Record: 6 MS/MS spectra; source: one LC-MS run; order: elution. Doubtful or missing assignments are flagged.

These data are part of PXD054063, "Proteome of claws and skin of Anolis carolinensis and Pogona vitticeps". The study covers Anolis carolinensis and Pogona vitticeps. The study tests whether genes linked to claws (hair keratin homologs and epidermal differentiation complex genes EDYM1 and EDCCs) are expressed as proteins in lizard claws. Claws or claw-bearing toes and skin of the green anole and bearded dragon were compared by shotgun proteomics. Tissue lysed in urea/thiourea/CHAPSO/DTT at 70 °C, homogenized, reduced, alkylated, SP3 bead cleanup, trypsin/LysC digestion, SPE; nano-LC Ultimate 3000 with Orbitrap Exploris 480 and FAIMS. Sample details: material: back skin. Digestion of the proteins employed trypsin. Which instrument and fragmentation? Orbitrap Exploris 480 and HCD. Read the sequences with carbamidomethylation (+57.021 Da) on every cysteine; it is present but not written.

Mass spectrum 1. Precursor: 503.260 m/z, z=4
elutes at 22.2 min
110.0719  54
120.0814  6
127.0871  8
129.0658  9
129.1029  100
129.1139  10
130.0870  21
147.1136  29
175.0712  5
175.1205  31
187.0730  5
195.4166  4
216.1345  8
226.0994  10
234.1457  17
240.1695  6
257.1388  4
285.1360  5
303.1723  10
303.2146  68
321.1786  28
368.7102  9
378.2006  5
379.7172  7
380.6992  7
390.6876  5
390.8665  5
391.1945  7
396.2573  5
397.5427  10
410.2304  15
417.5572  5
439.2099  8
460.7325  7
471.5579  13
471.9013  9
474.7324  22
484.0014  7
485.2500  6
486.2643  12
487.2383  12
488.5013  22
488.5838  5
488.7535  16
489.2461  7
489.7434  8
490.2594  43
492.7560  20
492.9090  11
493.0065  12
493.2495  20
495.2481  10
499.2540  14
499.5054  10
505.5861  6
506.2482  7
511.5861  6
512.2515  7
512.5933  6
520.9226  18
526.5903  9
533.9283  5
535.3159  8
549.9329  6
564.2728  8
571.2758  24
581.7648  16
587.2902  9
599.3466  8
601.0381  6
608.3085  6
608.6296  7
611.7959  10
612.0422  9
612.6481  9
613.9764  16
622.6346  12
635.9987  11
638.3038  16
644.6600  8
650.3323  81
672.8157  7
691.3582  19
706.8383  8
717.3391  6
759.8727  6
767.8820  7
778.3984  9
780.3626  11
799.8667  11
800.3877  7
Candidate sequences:
1) KKLTDYVCSHQDTLSSK	highly likely
Modified residues: only the fixed ones
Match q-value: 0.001
Protein: Alpha-fetoprotein-like (LOC110089939, A0A6J0VBV3)
Species: Pogona vitticeps
Neutral mass: 2009.011 Da
Peak identities: 110.0719 = H immonium | 129.1029 = b(2)++ | 130.0870 = y(1)-NH3 | 147.1136 = y(1) | 216.1345 = y(2)-H2O | 234.1457 = y(2) | 240.1695 = b(2)-NH3 | 321.1786 = y(3) | 380.6992 = y(7)-H2O++ | 439.2099 = y(15)++++ | 535.3159 = y(5) | 581.7648 = y(10)++ | 650.3323 = y(6) | 778.3984 = y(7) | 780.3626 = b(13)-NH3++

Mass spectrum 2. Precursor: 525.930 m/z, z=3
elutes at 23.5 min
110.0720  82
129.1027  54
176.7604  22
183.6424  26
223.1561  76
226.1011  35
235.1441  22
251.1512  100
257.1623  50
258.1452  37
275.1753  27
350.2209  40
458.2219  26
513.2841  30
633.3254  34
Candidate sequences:
1) HLVYESDVDKDQK	highly likely
Modified residues: none
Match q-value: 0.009
Neutral mass: 1574.768 Da
Peak identities: 110.0720 = H immonium | 129.1027 = y(1)-H2O | 223.1561 = a(2) | 251.1512 = b(2) | 257.1623 = y(2)-H2O | 258.1452 = y(2)-NH3 | 275.1753 = y(2) | 350.2209 = b(3) | 513.2841 = b(4) | 633.3254 = y(5)

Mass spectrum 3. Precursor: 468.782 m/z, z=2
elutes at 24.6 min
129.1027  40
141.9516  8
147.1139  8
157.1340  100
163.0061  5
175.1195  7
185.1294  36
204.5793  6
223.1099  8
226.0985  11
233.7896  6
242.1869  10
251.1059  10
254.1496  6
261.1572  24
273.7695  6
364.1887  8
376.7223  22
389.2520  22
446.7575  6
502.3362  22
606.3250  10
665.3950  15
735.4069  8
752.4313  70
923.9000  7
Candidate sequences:
1) ALSYIKNK	almost certain
Modified residues: none
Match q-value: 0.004
Protein: Collagen alpha-1(XII) chain isoform X1 (COL12A1, A0ABM5GDJ7)
Species: Pogona vitticeps
Neutral mass: 935.549 Da
Peak identities: 129.1027 = y(1)-H2O | 147.1139 = y(1) | 157.1340 = a(2) | 185.1294 = b(2) | 223.1099 = SY-CO internal | 242.1869 = IK internal | 251.1059 = SY internal | 254.1496 = b(3)-H2O | 261.1572 = y(2) | 364.1887 = LSY internal | 376.7223 = y(6)++ | 389.2520 = y(3) | 502.3362 = y(4) | 665.3950 = y(5) | 735.4069 = y(6)-NH3 | 752.4313 = y(6)

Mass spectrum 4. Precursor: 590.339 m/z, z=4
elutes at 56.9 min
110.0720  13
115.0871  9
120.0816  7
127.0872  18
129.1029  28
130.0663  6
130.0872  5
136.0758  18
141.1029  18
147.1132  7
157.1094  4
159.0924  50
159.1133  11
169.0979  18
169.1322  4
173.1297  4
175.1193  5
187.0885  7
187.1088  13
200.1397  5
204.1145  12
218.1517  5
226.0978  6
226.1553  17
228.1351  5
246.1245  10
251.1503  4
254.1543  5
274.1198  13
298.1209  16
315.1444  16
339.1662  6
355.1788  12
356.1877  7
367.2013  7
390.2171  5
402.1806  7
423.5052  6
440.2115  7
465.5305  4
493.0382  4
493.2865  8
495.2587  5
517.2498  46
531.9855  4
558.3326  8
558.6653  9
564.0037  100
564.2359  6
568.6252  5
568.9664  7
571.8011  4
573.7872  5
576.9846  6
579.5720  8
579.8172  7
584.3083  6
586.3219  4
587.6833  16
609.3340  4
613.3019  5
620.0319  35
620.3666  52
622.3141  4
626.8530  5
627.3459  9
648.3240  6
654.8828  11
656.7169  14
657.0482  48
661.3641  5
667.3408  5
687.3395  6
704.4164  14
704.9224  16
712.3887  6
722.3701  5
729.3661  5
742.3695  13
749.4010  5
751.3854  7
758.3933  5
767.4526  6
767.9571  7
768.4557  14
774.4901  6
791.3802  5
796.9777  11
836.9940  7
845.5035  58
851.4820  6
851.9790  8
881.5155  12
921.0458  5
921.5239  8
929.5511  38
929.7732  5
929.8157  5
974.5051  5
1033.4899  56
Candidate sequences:
1) VSWQPAPGKVISYRVVYRPR	highly likely
Modified residues: none
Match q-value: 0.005
Protein: Collagen alpha-1(XII) chain isoform X1 (COL12A1, A0ABM5GDJ7)
Species: Pogona vitticeps
Neutral mass: 2357.327 Da
Peak identities: 136.0758 = Y immonium | 157.1094 = y(1)-H2O | 159.0924 = W immonium | 159.1133 = a(2) | 169.0979 = b(2)-H2O | 175.1193 = y(1) | 187.1088 = b(2) | 355.1788 = b(3)-H2O | 402.1806 = SWQ internal | 564.0037 = y(14)+++ | 587.6833 = y(15)+++ | 620.0319 = y(16)+++ | 620.3666 = y(16)+++ M+1 | 654.8828 = y(10)++ | 704.4164 = y(11)++ | 704.9224 = y(11)++ M+1 | 796.9777 = y(13)++ | 836.9940 = y(14)-NH3++ | 845.5035 = y(14)++ | 929.5511 = y(16)++

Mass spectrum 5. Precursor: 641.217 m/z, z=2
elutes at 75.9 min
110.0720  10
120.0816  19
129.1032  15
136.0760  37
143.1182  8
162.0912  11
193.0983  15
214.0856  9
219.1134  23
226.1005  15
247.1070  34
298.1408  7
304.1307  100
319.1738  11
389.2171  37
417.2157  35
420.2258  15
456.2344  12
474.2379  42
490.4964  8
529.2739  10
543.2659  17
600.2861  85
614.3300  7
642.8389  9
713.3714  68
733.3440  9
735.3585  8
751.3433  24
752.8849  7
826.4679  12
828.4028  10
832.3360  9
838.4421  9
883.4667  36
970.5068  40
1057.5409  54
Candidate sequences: unidentified
Neutral mass: 1280.419 Da

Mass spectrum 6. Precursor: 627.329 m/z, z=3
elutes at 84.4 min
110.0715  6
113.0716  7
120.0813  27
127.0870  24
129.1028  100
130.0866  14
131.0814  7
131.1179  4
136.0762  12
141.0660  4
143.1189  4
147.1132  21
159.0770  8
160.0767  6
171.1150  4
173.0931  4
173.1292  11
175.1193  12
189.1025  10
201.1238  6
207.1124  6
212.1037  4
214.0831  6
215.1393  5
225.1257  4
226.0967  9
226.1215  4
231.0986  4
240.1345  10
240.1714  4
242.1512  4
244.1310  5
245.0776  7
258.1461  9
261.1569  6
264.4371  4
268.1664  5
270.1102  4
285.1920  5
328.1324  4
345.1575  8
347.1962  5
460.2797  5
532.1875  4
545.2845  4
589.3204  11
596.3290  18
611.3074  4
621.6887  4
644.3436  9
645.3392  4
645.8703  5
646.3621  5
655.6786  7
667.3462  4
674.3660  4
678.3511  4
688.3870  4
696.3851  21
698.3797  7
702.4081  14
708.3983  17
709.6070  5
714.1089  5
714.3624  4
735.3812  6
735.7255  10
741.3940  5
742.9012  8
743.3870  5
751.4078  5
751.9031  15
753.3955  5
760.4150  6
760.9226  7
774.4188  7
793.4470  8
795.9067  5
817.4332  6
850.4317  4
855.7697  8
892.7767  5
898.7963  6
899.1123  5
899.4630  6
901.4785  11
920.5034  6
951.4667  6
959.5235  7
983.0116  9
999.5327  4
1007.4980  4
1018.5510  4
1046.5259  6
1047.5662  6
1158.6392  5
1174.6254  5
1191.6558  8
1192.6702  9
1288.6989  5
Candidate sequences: no peptide assigned
Neutral mass: 1878.965 Da